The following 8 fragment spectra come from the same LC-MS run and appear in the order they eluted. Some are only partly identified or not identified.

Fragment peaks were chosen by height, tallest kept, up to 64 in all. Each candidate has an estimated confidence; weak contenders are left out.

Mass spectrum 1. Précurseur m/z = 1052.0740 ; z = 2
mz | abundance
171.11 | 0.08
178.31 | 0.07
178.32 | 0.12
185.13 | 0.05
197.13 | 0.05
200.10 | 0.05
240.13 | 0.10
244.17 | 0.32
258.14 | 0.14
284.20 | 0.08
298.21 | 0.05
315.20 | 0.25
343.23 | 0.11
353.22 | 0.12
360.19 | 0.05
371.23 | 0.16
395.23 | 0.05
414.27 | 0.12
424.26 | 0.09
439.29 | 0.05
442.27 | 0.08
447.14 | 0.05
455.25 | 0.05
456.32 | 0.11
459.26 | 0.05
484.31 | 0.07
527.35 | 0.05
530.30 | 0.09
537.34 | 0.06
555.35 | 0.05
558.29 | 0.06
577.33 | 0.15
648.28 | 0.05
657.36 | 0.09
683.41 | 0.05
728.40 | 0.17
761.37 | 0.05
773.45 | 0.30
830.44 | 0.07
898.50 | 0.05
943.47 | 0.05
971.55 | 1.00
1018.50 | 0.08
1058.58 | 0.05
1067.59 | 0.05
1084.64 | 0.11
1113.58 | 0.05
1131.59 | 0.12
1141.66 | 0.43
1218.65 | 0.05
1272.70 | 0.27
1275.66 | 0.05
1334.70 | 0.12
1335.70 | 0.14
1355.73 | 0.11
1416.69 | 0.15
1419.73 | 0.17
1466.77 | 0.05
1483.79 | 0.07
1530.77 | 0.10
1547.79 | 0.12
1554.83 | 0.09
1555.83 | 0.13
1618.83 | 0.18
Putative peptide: LGSLLAQM(ox)MGLPTPVYVAPK with an M+1 precursor
ID confidence: 98%
Elemental formula: C96H160N22O26S2
Cleavages seen: 15 of 19
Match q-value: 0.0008
Observed mass: 2102.133 Da (M+1 peak)
Peak identities: b2 (171.11); LA internal (185.13); PV internal (197.13); AQ internal (200.10); b3-H2O (240.13); y2 (244.17); b3 (258.14); LLA internal (298.21); y3 (315.20); a4 (343.23); b4-H2O (353.22); PVY internal (360.19); b4 (371.23); PTPV internal (395.23); y4 (414.27); a5 (456.32); PVYV internal (459.26); b5 (484.31); a6 (527.35); PVYVA internal (530.30); b6-H2O (537.34); b6 (555.35); PTPVY internal (558.29); y5 (577.33); PTPVYV internal (657.36); b7 (683.41); y7 (773.45); b8 (830.44); b9-H2O (943.47); y9 (971.55); b10 (1018.50); b11-CH4SO (1067.59); y10 (1084.64); b11-H2O (1113.58); b11 (1131.59); y11 (1141.66); y12 (1272.70); y13-CH4SO (1355.73); y13 (1419.73); y14-CH4SO (1483.79); y14-NH3 (1530.77); y14 (1547.79); y15-CH4SO (1554.83); y15-CH4SO iso1 (1555.83); y15 (1618.83)

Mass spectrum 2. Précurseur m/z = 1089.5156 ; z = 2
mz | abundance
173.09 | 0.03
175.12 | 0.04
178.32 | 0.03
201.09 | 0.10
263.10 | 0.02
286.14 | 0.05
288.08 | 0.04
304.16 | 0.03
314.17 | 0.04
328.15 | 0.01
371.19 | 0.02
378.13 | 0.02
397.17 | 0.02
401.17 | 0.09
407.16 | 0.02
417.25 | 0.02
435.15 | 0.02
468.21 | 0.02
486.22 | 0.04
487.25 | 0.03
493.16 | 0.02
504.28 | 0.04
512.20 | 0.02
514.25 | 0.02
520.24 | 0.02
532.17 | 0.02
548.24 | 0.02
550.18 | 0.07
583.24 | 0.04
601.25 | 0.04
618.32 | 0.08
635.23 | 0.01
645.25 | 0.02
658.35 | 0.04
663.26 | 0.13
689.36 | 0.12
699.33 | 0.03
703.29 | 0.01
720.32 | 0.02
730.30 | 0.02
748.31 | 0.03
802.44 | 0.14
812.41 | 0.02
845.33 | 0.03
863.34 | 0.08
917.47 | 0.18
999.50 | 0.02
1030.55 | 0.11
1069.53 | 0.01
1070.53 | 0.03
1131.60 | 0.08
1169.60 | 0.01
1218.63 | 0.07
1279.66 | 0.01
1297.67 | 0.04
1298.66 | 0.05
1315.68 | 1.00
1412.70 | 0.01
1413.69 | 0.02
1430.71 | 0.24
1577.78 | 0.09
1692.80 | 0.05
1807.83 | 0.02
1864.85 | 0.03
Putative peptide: AELGDDFDPSTLDLANSIER
ID confidence: 99%
Elemental formula: C92H144N24O37
Cleavages seen: 18 of 19
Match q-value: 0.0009
Observed mass: 2177.017 Da
Cleavage: one end was not made by the enzyme
Peak identities: a2 (173.09); y1 (175.12); b2 (201.09); DF internal (263.10); LGD internal (286.14); GDD internal (288.08); y2 (304.16); b3 (314.17); b4 (371.19); DDF internal (378.13); LGDD internal (401.17); y3 (417.25); GDDF internal (435.15); b5-H2O (468.21); b5 (486.22); y4-NH3 (487.25); DDFD internal (493.16); y4 (504.28); PSTLD internal (514.25); b6-H2O (583.24); b6 (601.25); y5 (618.32); y12++ (658.35); y6 (689.36); a7 (720.32); b7-H2O (730.30); b7 (748.31); y7 (802.44); b8-H2O (845.33); b8 (863.34); y8 (917.47); y9 (1030.55); y10 (1131.60); y11 (1218.63); y12-H2O (1297.67); y12-NH3 (1298.66); y12 (1315.68); y13-H2O (1412.70); y13-NH3 (1413.69); y13 (1430.71); y14 (1577.78); y15 (1692.80); y16 (1807.83); y17 (1864.85)

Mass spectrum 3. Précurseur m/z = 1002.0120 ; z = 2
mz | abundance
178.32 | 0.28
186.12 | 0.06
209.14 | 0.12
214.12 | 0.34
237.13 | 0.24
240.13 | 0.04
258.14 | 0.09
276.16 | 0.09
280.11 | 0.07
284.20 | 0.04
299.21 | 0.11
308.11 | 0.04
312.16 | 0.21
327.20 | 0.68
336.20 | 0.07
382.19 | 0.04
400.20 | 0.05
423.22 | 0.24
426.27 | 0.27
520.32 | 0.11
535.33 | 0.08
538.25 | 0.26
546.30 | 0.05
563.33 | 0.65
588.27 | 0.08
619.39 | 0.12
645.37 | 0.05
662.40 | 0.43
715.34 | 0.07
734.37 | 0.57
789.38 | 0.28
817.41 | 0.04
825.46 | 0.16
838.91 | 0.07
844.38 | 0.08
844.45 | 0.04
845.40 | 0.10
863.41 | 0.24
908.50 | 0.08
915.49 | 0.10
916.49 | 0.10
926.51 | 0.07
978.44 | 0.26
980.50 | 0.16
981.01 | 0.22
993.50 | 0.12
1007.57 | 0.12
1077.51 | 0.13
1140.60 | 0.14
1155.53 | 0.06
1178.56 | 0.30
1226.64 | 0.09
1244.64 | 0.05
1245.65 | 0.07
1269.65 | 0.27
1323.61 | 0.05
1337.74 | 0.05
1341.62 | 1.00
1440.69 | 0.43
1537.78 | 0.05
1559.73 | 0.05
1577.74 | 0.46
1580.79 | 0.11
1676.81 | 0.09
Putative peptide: (carb)-GLLVHVYTVDEPVDFEK
ID confidence: 85%
Elemental formula: C92H139N21O29
Cleavages seen: 13 of 16
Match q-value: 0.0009
Observed mass: 2002.009 Da
Peak identities: a2 (186.12); VH-CO internal (209.14); b2 (214.12); VH internal (237.13); y2-H2O (258.14); y2 (276.16); a3 (299.21); PVD internal (312.16); b3 (327.20); VHV internal (336.20); HVY internal (400.20); y3 (423.22); b4 (426.27); a5 (535.33); y4 (538.25); b5 (563.33); PVDFE internal (588.27); b6 (662.40); y6 (734.37); y13++ (789.38); b7 (825.46); y14++ (838.91); y7-H2O (845.40); y7 (863.41); b8-H2O (908.50); b8 (926.51); y8 (978.44); precursor-NH3++ (993.50); b9-H2O (1007.57); y9 (1077.51); b10 (1140.60); y10 (1178.56); b11 (1269.65); y11-H2O (1323.61); y11 (1341.62); y12 (1440.69); y13-H2O (1559.73); y13 (1577.74); b14 (1580.79); y14 (1676.81)

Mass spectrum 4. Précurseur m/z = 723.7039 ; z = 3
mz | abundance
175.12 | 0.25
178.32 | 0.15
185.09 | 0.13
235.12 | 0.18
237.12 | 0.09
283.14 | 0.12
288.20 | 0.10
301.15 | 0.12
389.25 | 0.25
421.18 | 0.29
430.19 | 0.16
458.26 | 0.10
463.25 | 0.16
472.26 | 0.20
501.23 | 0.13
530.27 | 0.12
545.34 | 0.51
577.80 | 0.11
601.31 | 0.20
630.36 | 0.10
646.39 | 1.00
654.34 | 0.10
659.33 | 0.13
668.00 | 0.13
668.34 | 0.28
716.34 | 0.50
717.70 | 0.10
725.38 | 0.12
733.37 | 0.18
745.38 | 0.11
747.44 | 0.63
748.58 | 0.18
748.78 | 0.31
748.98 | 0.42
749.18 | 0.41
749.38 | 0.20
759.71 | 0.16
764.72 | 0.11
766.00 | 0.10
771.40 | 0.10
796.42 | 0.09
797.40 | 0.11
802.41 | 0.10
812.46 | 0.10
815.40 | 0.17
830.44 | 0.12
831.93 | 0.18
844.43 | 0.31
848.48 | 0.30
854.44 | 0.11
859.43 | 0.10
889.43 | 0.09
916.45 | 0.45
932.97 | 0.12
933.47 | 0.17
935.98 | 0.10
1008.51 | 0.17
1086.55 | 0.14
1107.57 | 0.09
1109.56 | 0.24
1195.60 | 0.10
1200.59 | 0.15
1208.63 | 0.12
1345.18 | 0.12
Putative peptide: (carb)-GSLEALNGALNGLGNDEVQVR
ID confidence: 85%
Elemental formula: C89H149N29O34
Cleavages seen: 10 of 20
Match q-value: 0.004
Observed mass: 2168.090 Da
Peak identities: y1 (175.12); b3-H2O (283.14); b3 (301.15); b4 (430.19); b5 (501.23); y5 (630.36); precursor-H2O+++ (717.70); y6 (745.38); y7 (859.43); y8 (916.45); y10 (1086.55); y11 (1200.59)

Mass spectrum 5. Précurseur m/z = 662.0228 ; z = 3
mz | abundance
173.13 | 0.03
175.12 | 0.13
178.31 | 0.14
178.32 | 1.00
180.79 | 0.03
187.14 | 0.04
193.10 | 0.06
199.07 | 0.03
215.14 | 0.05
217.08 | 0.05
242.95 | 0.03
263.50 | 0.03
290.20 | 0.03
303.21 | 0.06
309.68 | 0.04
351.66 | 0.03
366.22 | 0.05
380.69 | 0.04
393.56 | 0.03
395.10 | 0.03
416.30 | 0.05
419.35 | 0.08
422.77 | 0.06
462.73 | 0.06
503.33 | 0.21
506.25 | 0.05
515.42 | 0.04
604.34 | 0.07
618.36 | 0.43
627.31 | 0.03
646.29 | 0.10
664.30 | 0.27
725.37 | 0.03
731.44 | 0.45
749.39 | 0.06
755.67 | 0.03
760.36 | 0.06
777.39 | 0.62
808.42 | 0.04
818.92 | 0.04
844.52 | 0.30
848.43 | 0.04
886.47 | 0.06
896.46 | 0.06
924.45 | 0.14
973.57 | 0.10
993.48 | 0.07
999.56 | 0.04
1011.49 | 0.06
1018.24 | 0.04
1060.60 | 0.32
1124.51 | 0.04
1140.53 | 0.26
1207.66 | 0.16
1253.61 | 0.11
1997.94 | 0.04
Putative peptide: (carb)-RESFTLFSELLDSIKR
ID confidence: 50%
Observed mass: 1983.047 Da
Peak identities: y1 (175.12); TL-CO internal (187.14); ES-H2O internal (199.07); TL internal (215.14); ES internal (217.08); y2 (303.21); y5++ (309.68); y6++ (366.22); y3 (416.30); y7++ (422.77); b7++ (462.73); y4 (503.33); b8++ (506.25); y10++ (604.34); y5 (618.36); b10++ (627.31); b5-H2O (646.29); b5 (664.30); y6 (731.44); a6 (749.39); b6-NH3 (760.36); b6 (777.39); y7 (844.52); b15-H2O++ (896.46); b7 (924.45); y8 (973.57); b8-H2O (993.48); b8 (1011.49); y9 (1060.60); b9 (1140.53); y10 (1207.66); b10 (1253.61)

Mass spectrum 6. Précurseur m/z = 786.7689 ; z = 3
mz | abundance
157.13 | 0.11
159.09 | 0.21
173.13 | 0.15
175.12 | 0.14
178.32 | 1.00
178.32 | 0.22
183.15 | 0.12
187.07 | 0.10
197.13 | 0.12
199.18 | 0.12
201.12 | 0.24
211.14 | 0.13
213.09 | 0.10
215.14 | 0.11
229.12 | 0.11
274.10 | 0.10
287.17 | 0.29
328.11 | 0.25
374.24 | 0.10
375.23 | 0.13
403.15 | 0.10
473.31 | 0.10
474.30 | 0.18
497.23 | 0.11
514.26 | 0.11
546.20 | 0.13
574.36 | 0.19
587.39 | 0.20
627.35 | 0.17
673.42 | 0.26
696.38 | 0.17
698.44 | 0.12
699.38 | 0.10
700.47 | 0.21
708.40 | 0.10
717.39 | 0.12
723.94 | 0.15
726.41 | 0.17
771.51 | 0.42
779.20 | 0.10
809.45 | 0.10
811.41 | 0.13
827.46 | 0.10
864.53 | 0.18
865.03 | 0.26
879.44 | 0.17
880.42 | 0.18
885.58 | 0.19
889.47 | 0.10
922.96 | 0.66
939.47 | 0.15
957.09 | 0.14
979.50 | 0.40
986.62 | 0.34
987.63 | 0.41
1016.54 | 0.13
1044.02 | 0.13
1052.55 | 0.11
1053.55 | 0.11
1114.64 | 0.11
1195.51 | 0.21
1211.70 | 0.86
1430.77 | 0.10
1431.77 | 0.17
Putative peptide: QVFGLATLGEMPDDIALLVLSR
ID confidence: 90%
Elemental formula: C106H176N26O32S
Cleavages seen: 10 of 21
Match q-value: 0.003
Observed mass: 2357.285 Da
Peak identities: y1 (175.12); PDD internal (328.11); y3 (375.23); y4 (474.30); y5 (587.39); b7-H2O (699.38); y6 (700.47); b7 (717.39); y7 (771.51); b10 (1016.54); y10 (1114.64); y11 (1211.70)

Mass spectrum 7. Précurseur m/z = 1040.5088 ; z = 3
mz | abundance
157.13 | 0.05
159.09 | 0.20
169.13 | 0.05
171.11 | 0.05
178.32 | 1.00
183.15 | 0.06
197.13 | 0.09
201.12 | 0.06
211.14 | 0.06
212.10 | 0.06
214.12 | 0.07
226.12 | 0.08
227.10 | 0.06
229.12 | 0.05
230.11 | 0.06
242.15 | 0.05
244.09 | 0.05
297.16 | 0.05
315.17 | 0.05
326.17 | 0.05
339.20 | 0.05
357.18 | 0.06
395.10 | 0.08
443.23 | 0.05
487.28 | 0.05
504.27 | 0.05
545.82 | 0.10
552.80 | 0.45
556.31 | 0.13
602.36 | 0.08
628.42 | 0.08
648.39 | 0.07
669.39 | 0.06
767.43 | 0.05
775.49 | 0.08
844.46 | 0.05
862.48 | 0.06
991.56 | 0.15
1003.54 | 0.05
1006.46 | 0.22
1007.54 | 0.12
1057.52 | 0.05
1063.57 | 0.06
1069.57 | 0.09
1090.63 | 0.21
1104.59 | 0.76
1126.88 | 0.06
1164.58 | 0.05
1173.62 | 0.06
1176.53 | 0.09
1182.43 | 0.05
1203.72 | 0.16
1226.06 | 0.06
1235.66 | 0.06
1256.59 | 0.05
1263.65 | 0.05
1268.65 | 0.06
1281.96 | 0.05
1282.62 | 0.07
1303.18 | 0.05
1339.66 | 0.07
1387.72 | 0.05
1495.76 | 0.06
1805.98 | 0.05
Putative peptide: (carb)-AVTQLLVSDLQEMVDNWKPNVEDNYR
ID confidence: 35%
Observed mass: 3118.505 Da
Peak identities: immonium W (159.09); b2 (214.12); b3-H2O (297.16); b3 (315.17); b4 (443.23); b5 (556.31); b6 (669.39); y8 (1006.46); y19++ (1176.53); y20++ (1226.06); y21++ (1282.62)

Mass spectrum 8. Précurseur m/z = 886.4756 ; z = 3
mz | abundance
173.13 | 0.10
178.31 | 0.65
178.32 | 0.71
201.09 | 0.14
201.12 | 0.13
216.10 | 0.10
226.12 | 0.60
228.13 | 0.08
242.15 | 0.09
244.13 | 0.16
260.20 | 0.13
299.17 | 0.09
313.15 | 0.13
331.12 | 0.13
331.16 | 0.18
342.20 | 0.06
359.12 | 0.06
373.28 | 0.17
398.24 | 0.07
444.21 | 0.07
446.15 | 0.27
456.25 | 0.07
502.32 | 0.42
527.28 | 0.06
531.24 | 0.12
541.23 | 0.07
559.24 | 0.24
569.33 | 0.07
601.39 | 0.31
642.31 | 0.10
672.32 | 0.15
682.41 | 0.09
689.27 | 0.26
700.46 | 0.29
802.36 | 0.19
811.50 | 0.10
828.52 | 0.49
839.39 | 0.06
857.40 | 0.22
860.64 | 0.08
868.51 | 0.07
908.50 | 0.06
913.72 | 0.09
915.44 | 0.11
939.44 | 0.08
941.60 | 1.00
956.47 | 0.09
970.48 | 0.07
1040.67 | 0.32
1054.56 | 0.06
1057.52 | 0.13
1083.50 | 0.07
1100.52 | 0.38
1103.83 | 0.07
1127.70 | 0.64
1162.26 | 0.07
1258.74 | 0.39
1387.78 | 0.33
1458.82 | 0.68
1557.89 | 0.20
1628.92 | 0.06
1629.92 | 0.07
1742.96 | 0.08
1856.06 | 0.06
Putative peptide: (carb)-SISQDDILNAVAEMSVLQVVELIK
ID confidence: 80%
Observed mass: 2656.405 Da
Peak identities: IS-CO internal (173.13); AE internal (201.09); IS internal (201.12); SQ internal (216.10); b2-H2O (226.12); LN internal (228.13); LQ internal (242.15); b2 (244.13); y2 (260.20); LNA internal (299.17); b3-H2O (313.15); SQD internal (331.12); b3 (331.16); DIL internal (342.20); QDD internal (359.12); y3 (373.28); LNAV internal (398.24); ISQD internal (444.21); SQDD internal (446.15); DILN internal (456.25); y4 (502.32); y5 (601.39); b6 (689.27); y6 (700.46); b7 (802.36); y7-NH3 (811.50); y7 (828.52); b8 (915.44); y8 (941.60); y9 (1040.67); b10-NH3 (1083.50); b10 (1100.52); y10 (1127.70); y11 (1258.74); y12 (1387.78); y13 (1458.82); y14 (1557.89); y15 (1628.92); y15 iso1 (1629.92); y16 (1742.96); y17 (1856.06)

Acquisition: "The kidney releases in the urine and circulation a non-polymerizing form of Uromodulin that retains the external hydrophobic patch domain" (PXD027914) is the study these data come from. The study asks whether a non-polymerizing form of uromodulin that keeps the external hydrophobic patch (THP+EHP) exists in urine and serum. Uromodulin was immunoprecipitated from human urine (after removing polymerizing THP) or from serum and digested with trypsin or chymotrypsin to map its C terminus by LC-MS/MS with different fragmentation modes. Experimental condition: organism: Homo sapiens; method: Orbitrap Fusion Lumos, trypsin digest, EThcD. Cleaved with trypsin. Fragmentation = HCD.